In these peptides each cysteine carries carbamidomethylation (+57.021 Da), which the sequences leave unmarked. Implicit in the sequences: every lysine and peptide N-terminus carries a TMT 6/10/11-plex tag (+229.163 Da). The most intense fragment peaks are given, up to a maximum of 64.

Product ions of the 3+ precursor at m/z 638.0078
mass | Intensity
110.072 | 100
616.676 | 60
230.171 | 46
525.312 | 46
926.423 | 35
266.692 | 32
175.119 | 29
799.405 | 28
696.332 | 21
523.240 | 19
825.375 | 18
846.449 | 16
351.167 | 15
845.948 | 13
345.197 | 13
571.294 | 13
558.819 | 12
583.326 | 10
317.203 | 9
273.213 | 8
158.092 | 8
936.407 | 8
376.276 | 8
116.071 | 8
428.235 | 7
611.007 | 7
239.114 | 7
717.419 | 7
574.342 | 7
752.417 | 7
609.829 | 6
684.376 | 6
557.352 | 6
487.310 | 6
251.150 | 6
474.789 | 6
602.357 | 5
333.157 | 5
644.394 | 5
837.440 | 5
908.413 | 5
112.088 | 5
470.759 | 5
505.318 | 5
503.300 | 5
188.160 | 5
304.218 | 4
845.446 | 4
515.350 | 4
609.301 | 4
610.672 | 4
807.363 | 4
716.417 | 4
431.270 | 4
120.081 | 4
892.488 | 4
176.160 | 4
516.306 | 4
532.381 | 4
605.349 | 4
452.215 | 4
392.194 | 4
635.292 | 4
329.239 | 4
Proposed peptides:
#1 DM[Oxidation]E[Methyl]LDTSSIEKR (90%)
PTMs: oxidation on M2 and methylation on E3 | Chemical formula: C74[13C]8H140N18[15N]2O29S | Precursor mass error: -0.5 ppm | Explained intensity: 43% | Backbone bonds with an ion: 7 of 11 | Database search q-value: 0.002 | Species: Mus musculus | Order taken from the database: M2-E3, L4-D5, S8-E10
Assignments: imm(R-NH3) = 112.088, y1-NH3 = 158.092, y1 = 175.119, tag ion = 230.171, y2++ = 266.692, a1 = 317.203, b1 = 345.197, b2-CH4SO = 428.235, y5++ = 431.270, y6++ = 474.789, y2-NH3 = 515.350, y7-H2O++ = 516.306, y7++ = 525.312, y2 = 532.381, b3-CH4SO = 571.294, p-CH4SO+++ = 616.676, b3 = 635.292, y3-NH3 = 644.394, b4-CH4SO = 684.376, b5-CH4SO = 799.405

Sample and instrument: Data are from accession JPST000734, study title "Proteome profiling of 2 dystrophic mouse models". Biological source: Mus musculus. Experimental condition: strain: C57BL/6 background; material: tibialis anterior muscle; health: mixed: healthy and Duchenne muscular dystrophy models; multiplexed genotypes: wild type, mdx, mdx52 (3 mice each); fraction: IEF fraction 42. For digestion, trypsin was used. Acquisition details: instrument Q Exactive, fragmentation HCD.